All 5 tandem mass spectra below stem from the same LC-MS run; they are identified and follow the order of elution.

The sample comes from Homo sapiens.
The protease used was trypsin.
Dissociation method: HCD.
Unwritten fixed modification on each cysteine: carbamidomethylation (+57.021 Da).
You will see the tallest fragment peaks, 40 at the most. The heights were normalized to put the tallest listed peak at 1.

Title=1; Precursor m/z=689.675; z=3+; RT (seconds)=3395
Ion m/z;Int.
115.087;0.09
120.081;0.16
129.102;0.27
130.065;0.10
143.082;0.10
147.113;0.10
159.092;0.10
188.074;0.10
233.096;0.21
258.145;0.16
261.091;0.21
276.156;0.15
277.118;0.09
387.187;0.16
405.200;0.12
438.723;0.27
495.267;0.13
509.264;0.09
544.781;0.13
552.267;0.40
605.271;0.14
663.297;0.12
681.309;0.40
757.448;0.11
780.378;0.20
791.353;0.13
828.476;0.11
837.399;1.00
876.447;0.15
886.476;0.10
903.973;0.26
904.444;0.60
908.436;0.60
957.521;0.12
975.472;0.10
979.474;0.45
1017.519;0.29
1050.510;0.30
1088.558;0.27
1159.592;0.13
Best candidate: MESTRWLLAAAGVEFEEK, 90%
Chemical formula: C92H143N23O29S
What each peak is: 115.087: internal-AA-CO, 120.081: immonium F, 129.102: y1-H2O, 143.082: internal-AA, 147.113: y1, 159.092: immonium W, 233.096: a2, 258.145: y2-H2O, 261.091: b2, 276.156: y2, 277.118: internal-EF, 387.187: y3-H2O, 405.200: y3, 509.264: b8(2+), 544.781: b9(2+), 552.267: y4, 605.271: b5, 663.297: y5-H2O, 681.309: y5, 780.378: y6, 791.353: b6, 837.399: y7, 903.973: y16(2+), 908.436: y8, 979.474: y9, 1017.519: b8, 1050.510: y10, 1088.558: b9, 1159.592: b10

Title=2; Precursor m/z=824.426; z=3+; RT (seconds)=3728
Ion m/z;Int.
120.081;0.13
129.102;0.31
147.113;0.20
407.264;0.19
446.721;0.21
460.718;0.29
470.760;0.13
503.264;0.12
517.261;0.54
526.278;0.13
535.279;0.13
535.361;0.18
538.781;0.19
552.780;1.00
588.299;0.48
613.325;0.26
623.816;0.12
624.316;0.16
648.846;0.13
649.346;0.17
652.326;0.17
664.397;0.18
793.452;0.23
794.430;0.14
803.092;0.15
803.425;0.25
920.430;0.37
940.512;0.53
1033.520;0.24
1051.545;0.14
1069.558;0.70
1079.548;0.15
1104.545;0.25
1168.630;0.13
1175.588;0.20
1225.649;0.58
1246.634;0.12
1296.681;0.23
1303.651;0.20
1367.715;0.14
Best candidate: M[Oxidation]ESTRWLLAAAGVEFEEKFIK, 99%
Chemical formula: C113H175N27O33S
What each peak is: 120.081: immonium F, 129.102: y1-H2O, 147.113: y1, 407.264: y3, 460.718: b7(2+), 470.760: y7(2+), 517.261: b8(2+), 526.278: y8-H2O(2+), 535.279: y8(2+), 535.361: y4, 552.780: b9(2+), 588.299: b10(2+), 613.325: y10(2+), 623.816: b11(2+), 624.316: b11(2+) iso1, 648.846: y11(2+), 649.346: y11(2+) iso1, 652.326: b12(2+), 664.397: y5, 793.452: y6, 803.092: precursor-CH4SO(3+), 803.425: precursor-CH4SO(3+) iso1, 920.430: b7, 940.512: y7, 1033.520: b8, 1051.545: y8-H2O, 1069.558: y8, 1104.545: b9, 1168.630: y9, 1175.588: b10, 1225.649: y10, 1246.634: b11, 1296.681: y11, 1303.651: b12, 1367.715: y12

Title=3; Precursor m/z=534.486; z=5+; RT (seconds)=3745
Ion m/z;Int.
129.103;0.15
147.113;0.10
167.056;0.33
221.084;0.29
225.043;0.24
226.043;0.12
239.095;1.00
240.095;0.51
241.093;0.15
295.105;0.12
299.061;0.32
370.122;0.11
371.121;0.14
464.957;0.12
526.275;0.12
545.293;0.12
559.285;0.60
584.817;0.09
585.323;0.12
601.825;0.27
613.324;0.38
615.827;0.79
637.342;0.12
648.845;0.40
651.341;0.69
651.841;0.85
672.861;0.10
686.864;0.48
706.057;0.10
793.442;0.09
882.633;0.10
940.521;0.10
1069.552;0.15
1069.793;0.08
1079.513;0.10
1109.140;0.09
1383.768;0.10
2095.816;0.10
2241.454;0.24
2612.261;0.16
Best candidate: GRMESTRWLLAAAGVEFEEKFIK, 90%
Chemical formula: C121H190N32O34S
What each peak is: 129.103: y1-H2O, 147.113: y1, 526.275: y8-H2O(2+), 559.285: b9(2+), 584.817: y9(2+), 585.323: y9(2+) iso1, 613.324: y10(2+), 615.827: b10(2+), 648.845: y11(2+), 651.341: b11(2+), 651.841: b11(2+) iso1, 686.864: b12(2+), 793.442: y6, 940.521: y7, 1069.552: y8

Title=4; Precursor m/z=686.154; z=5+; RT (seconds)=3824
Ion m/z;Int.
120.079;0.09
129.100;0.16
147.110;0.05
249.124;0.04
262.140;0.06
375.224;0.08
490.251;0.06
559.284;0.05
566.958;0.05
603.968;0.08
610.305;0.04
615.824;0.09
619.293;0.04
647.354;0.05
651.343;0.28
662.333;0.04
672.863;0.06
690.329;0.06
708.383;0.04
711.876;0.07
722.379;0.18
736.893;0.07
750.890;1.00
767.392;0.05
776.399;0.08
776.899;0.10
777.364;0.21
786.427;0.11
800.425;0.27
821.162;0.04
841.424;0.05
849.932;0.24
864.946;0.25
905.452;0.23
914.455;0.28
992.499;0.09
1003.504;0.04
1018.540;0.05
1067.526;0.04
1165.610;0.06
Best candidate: GRMESTRWLLAAAGVEFEEKFIKSAEDLDK, 99%
Chemical formula: C152H240N40O48S
What each peak is: 120.079: immonium F, 147.110: y1, 262.140: y2, 375.224: y3, 490.251: y4, 559.284: b9(2+), 566.958: y14(3+), 615.824: b10(2+), 619.293: y5, 647.354: y11(2+), 651.343: b11(2+), 690.329: y6, 711.876: y12(2+), 722.379: b13(2+), 750.890: b14(2+), 767.392: y13-H2O(2+), 776.399: y13(2+), 776.899: y13(2+) iso1, 777.364: y7, 800.425: b15(2+), 849.932: y14(2+), 864.946: b16(2+), 905.452: y8, 914.455: y15(2+), 992.499: y17(2+), 1018.540: y9, 1067.526: b19(2+), 1165.610: y10

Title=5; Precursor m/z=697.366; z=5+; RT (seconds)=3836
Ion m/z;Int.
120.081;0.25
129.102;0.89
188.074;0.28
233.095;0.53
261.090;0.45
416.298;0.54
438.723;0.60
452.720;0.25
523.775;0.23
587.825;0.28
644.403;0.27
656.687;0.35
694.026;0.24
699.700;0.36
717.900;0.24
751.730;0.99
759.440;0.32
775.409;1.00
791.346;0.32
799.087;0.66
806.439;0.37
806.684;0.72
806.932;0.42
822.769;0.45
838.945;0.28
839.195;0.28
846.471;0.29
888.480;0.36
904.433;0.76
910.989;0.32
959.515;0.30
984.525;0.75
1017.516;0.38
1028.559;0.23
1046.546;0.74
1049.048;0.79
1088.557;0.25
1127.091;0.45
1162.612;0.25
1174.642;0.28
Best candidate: MESTRWLLAAAGVEFEEKFIKSAEDLDKLR, 99%
Chemical formula: C156H248N40O48S
What each peak is: 120.081: immonium F, 233.095: a2, 261.090: b2, 416.298: y3, 452.720: b7(2+), 523.775: y9(2+), 587.825: y10(2+), 644.403: y5, 656.687: y16(3+), 699.700: y17(3+), 717.900: y12(2+), 751.730: y19(3+), 759.440: y6, 775.409: y20(3+), 791.346: b6, 799.087: y21(3+), 822.769: y22(3+), 846.471: y14(2+), 888.480: y7, 904.433: b7, 910.989: y15(2+), 959.515: y8, 984.525: y16(2+), 1017.516: b8, 1046.546: y9, 1049.048: y17(2+), 1088.557: b9, 1127.091: y19(2+), 1162.612: y20(2+), 1174.642: y10